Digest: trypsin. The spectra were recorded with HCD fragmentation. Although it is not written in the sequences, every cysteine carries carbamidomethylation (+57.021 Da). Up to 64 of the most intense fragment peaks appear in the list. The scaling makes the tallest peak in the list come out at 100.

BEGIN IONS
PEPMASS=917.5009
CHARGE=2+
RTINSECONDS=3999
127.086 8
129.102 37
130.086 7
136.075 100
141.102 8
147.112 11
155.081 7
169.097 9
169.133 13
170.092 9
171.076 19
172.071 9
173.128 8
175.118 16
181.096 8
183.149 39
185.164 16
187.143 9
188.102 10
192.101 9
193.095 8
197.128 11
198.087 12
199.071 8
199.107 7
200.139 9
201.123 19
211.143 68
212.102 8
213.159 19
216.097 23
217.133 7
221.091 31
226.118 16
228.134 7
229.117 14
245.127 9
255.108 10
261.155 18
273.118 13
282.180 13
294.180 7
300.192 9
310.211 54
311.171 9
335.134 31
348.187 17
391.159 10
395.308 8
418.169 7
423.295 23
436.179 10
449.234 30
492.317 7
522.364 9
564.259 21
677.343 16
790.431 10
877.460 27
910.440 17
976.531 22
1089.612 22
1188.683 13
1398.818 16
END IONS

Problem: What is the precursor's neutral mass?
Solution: (m/z − 1.00728) × 2 = 1832.987 Da.

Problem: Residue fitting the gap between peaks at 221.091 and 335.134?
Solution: Spacing 114.043 -> asparagine (N), residue mass 114.043.

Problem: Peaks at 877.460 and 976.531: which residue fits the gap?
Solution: Gap: 99.071 | Match: valine (V) | Residue mass: 99.068

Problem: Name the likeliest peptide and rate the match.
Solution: YGNTPLVIVSLLDTSNK
ID confidence: 0.99

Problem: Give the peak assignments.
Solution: y1-H2O (129.102) | y1-NH3 (130.086) | immonium Y (136.075) | y1 (147.112) | a2 (193.095) | b2 (221.091) | int(GNT-H2O) (255.108) | y2 (261.155) | int(GNT) (273.118) | int(IVS-H2O) (282.180) | int(IVS) (300.192) | int(PLV) (310.211) | b3 (335.134) | y3 (348.187) | b4-H2O (418.169) | int(PLVI) (423.295) | b4 (436.179) | y4 (449.234) | int(PLVIV) (522.364) | y5 (564.259) | y6 (677.343) | y7 (790.431) | y8 (877.460) | y9 (976.531) | y10 (1089.612) | y11 (1188.683) | y13 (1398.818)

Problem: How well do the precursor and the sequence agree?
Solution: Theory gives m/z 917.5015; the error is then -0.6 ppm.

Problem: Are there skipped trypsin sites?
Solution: No missed sites.